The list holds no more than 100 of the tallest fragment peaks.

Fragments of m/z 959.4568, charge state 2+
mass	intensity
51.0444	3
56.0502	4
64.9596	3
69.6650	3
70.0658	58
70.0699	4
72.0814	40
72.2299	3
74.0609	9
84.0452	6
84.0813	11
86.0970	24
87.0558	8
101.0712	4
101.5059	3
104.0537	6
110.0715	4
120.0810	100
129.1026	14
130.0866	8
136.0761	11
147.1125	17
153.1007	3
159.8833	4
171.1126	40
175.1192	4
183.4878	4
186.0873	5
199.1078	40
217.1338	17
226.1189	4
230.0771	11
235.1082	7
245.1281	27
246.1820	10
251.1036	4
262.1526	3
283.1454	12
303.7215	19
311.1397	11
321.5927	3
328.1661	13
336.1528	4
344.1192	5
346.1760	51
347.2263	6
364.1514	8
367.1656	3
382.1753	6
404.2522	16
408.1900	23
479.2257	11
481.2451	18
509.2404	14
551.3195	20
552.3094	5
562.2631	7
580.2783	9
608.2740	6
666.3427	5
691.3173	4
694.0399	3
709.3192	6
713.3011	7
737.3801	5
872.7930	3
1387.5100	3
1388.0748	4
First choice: TPFYAEMGGQVADFGTVK [0.99]
Formula: C87H128N20O27S
Share of listed intensity explained: 81%
Backbone bonds with an ion: 12 of 17
Protein match: Alanine--tRNA ligase (alaS, A0ABM9MYZ5)
Residues: 511-528
Observed mass: 1916.899 Da
Order not shown by the fragments: T1-P2, M7-V11
Labelled peaks:
y1 147.1125
y2 246.1820
y3 347.2263
y4 404.2522
y5 551.3195
y6 666.3427
y7 737.3801
b2 199.1078
b3 346.1760
b4 509.2404
b5 580.2783
b6 709.3192
y1-H2O 129.1026
y1-NH3 130.0866
b3-H2O 328.1661
b5-H2O 562.2631
b6-H2O 691.3173
a1 74.0609
a2 171.1126
a4 481.2451
int(GQ) 186.0873
int(PF-CO) 217.1338
int(YA) 235.1082
int(PF) 245.1281
int(FY-CO) 283.1454
int(FY) 311.1397
int(YAE) 364.1514
int(FYA) 382.1753
int(PFY) 408.1900
int(PFYA) 479.2257
int(PFYAE) 608.2740
imm(P) 70.0658
imm(V) 72.0814
imm(E-H2O) 84.0452
imm(K-NH3) 84.0813
imm(Q) 101.0712
imm(M) 104.0537
imm(F) 120.0810
imm(Y) 136.0761

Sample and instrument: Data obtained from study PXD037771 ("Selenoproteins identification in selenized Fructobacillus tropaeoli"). The sample material stems from Fructobacillus tropaeoli. Experimental condition: strain: CRL 2034; material: cell-free extract; medium: MRSf; time: 24 h growth; extract: size-exclusion chromatography selenium peak fraction, trypsin digest. For digestion, trypsin was used. Acquisition details: instrument Q Exactive HF, fragmentation HCD.